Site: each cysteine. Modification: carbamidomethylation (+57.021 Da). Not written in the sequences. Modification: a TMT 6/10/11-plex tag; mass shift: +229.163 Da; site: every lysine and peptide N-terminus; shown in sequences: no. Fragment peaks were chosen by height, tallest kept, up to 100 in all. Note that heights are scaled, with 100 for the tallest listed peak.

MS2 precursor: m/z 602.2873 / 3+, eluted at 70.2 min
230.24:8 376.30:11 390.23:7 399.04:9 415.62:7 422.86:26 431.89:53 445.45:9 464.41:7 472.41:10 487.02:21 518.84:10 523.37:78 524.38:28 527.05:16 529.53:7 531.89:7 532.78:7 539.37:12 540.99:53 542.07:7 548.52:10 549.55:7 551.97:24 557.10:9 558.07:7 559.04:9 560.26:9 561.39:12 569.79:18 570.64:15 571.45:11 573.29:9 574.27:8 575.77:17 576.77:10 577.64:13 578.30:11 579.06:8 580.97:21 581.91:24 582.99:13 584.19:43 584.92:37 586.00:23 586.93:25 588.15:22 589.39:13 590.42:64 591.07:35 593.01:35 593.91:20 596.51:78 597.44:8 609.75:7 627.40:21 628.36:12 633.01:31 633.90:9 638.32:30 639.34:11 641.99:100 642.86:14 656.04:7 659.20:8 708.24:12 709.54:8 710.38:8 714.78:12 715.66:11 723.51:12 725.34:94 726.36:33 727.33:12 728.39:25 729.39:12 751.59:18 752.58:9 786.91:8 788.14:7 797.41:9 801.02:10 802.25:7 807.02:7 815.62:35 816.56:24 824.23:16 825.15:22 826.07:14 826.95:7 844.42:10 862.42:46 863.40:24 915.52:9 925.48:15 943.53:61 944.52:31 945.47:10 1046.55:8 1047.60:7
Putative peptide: FSYTSQHSDYGQR
Certainty: very high
Formula: C76[13C]4H114N21[15N]O26 | Error: +1.2 ppm | Share of listed intensity explained: 47% | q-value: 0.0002 | Source protein: Kin of IRRE-like protein 1 (KIRREL1, Q96J84) | Residues whose order the peaks leave open: F1-S2, S5-Q6, G11-R13
Marked peaks:
431.89,y7^2+
464.41,b2
472.41,b6^2+
523.37,y4
524.38,y4 isotope
531.89,b7-H2O^2+
539.37,y9^2+
540.99,b7^2+
584.19,b8^2+
596.51,precursor-H2O^3+
627.40,b3
633.01,b9-H2O^2+
638.32,y5
639.34,y5 isotope
641.99,b9^2+
723.51,b10^2+
725.34,y6
726.36,y6 isotope
728.39,b4
729.39,b4 isotope
797.41,b5-H2O
807.02,b12-H2O^2+
862.42,y7
863.40,y7 isotope
925.48,b6-H2O
943.53,b6
944.52,b6 isotope

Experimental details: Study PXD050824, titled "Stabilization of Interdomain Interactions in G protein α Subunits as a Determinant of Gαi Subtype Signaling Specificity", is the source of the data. Species of origin: Homo sapiens. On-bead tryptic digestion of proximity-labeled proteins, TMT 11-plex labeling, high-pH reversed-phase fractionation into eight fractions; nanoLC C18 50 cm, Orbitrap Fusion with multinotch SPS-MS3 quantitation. Peptides were produced with trypsin as the protease. MS instrument: Orbitrap Fusion | fragmentation: CID. Fragment tolerance: 0.5 m/z.